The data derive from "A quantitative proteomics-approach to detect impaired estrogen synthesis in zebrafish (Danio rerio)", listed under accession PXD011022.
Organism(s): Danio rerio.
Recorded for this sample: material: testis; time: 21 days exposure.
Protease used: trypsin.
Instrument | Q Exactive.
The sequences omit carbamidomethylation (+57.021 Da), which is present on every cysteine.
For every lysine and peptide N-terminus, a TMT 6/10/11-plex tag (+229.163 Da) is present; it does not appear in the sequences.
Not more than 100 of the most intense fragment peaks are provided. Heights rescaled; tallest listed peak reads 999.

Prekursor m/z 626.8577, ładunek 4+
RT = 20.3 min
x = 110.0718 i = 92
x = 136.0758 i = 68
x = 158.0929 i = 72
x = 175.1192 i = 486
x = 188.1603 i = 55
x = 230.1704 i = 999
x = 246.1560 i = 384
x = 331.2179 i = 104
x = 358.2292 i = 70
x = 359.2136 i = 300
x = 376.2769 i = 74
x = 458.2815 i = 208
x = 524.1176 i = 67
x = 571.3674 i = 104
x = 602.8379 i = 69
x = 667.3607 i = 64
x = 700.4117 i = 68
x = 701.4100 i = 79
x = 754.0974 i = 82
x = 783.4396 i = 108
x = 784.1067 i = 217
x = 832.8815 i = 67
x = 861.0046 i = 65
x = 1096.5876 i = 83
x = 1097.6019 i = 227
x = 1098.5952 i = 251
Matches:
1. EVIENKEEITKEEAR (confident, 99%)
Chemical formula: C100[13C]12H189N24[15N]3O36 | Precursor error: -3.4 ppm | Share of listed intensity explained: 64% | Protein match: Proteasome subunit beta (psmb4, A8E7N8) | Location: 189-203 | Precursor neutral mass: 2503.402 Da | Residues whose order the peaks leave open: N5-K6, E8-E13
Peak assignments: y1 (175.1192), y2 (246.1560), y8++ (602.8379), y9++ (667.3607), b1 (359.2136), b2 (458.2815), b3 (571.3674), b4 (700.4117), y1-NH3 (158.0929), a1 (331.2179), intact tag (230.1704)